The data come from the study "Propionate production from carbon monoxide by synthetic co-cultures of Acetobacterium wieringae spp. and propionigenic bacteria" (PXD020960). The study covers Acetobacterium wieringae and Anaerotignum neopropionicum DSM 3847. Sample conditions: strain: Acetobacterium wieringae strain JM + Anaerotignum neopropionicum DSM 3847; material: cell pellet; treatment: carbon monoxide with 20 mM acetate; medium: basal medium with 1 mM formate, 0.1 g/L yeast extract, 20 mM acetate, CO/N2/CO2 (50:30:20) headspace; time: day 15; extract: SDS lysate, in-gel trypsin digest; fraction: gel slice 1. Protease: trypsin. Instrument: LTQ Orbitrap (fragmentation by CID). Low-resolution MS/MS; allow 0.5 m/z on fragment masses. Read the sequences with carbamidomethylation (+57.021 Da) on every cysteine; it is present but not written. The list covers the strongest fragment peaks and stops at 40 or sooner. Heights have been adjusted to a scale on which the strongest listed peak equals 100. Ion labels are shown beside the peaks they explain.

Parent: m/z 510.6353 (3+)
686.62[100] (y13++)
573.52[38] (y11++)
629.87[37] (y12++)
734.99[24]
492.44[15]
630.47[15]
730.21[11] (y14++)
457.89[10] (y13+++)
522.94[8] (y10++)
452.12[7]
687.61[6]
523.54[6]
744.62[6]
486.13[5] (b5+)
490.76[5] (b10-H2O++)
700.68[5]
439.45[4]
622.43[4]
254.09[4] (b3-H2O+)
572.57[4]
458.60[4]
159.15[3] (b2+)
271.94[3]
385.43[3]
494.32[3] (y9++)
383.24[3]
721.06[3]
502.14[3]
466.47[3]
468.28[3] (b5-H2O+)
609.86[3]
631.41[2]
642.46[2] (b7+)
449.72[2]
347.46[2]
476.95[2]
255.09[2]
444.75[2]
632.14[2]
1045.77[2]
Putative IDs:
* ASLITGVDKLANTVK, probability 0.99
Modified residues: none; Monoisotopic mass: 1528.8825 Da; Cleavages seen: 7 of 14; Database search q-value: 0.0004; Species: Acetobacterium wieringae; Measured neutral mass: 1528.884 Da